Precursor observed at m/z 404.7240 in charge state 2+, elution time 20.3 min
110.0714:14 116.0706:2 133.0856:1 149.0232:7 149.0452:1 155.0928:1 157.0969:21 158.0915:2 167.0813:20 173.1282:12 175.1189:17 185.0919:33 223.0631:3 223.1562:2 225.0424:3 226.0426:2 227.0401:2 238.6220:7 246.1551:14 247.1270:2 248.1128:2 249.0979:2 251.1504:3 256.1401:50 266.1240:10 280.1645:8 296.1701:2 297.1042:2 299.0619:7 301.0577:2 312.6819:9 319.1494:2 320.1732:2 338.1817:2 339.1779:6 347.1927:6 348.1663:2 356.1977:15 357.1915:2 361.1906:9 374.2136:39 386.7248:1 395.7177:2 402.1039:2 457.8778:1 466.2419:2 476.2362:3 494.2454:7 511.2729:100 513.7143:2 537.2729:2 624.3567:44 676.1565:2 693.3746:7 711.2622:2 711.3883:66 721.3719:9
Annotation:
immonium H	110.0714
a2	157.0969
y1-NH3	158.0915
b2-H2O	167.0813
y1	175.1189
b2	185.0919
int. IH-CO	223.1562
y2	246.1551
int. IH	251.1504
y4++	256.1401
int. HQ	266.1240
b3-H2O	280.1645
y5++	312.6819
int. SIH-H2O	320.1732
int. SIH	338.1817
y6-H2O++	347.1927
y6++	356.1977
y3-NH3	357.1915
y3	374.2136
prec-H2O++	395.7177
int. SIHQ	466.2419
y4-NH3	494.2454
y4	511.2729
y5	624.3567
y6-H2O	693.3746
y6	711.3883
Best hit: PSIHQAR (almost certain)
Precursor mass error: -2.1 ppm; Matched intensity: 83%; Protein: Tetratricopeptide repeat protein 1 (TTC1, Q99614); Residues: 220-226; Stretches of unproven order: none

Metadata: The sample is from Homo sapiens. These are HCD spectra.